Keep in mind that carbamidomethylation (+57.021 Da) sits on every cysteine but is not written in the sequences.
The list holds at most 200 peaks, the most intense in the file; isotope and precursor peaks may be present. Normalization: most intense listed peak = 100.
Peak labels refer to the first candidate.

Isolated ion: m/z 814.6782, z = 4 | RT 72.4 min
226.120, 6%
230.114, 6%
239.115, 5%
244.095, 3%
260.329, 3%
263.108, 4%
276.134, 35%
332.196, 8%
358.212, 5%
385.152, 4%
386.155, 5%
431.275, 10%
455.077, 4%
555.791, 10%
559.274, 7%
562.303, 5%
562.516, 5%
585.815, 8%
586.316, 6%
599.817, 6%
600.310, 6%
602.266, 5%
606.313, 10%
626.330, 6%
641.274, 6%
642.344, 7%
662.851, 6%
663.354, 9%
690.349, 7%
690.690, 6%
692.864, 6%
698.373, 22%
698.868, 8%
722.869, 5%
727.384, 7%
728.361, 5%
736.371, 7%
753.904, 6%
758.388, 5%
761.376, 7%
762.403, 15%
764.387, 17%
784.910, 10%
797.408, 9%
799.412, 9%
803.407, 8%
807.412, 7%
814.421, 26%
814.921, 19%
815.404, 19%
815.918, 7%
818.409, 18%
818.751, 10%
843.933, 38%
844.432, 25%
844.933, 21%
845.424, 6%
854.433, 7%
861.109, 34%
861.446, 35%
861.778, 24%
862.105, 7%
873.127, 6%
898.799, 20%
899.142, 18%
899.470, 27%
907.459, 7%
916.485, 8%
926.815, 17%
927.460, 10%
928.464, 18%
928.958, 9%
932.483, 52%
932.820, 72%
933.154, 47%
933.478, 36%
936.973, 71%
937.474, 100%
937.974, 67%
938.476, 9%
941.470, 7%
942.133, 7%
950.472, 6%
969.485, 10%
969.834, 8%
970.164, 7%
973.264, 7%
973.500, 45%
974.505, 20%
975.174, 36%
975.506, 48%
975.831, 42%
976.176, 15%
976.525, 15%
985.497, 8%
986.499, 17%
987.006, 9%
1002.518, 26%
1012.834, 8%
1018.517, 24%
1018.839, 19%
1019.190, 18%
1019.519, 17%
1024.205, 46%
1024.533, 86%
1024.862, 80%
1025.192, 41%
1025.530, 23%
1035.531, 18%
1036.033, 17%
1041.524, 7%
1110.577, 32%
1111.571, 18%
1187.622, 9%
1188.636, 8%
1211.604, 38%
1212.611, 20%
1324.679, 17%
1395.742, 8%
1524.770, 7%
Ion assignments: 431.28 (y3 +QRK), 803.41 (y6 +NEE), 973.50 (y8 +GL), 1110.58 (y9 +H), 555.79 (y9++), 1211.60 (y10 +T), 606.31 (y10++), 1324.68 (y11 +L), 662.85 (y11++), 1395.74 (y12 +A), 698.37 (y12++), 762.40 (y13++ +Q), 843.93 (y14++ +Y), 936.97 (y15++ +W), 986.50 (y16++ +V), 690.35 (y17+++ +P), 728.36 (y18+++ +N), 818.41 (y20+++ +NR), 861.11 (y21+++ +Q), 898.80 (y22+++ +I), 932.48 (y23+++ +T), 975.17 (y24+++ +Q), 1024.21 (y25+++ +F), 332.20 (b3 +AIF), 916.49 (b8), 642.34 (b11++ +RNP), 784.91 (b13++ +VW), 942.13 (b24+++), 928.46 (y15-NH3++), 814.42 (prec++++), 230.11 (int. QT), 239.12 (int. TH), 276.13 (int. FQ), 663.35 (y11++ isotope), 844.43 (y14++ isotope), 844.93 (y14++ 2nd isotope), 861.45 (y21+++ isotope), 861.78 (y21+++ 2nd isotope), 862.11 (y21+++ 3rd isotope), 928.96 (y15-NH3++ isotope), 932.82 (y23+++ isotope), 933.15 (y23+++ 2nd isotope), 937.47 (y15++ isotope), 937.97 (y15++ 2nd isotope), 938.48 (y15++ 3rd isotope), 974.51 (y8 isotope), 975.51 (y24+++ isotope), 987.01 (y16++ isotope), 1024.53 (y25+++ isotope), 1024.86 (y25+++ 2nd isotope), 1025.19 (y25+++ 3rd isotope), 1111.57 (y9 isotope), 1212.61 (y10 isotope)
ID: AIFQTIQNRNPVWYQALTHGLNEEQRK at M+1
Assignment confidence: fairly high
Alternatives: n/a
Modified residues: none
Theoretical neutral mass: 3253.6745 Da
Explained intensity: 67%
Cleavages seen: 20 of 26
Protein: Importin-7 (IPO7, O95373)
Protein positions: 964-990
Stretches of unproven order: A1-I2, G20-L21, N22-E24, Q25-K27

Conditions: This sample is of Homo sapiens origin. Conditions of this sample: strain: U2OS; treatment: hydroxyurea; time: 2 h; extract: His10-SUMO-2 conjugate purification (denaturing). Digestion was done with trypsin. Fragmentation by HCD.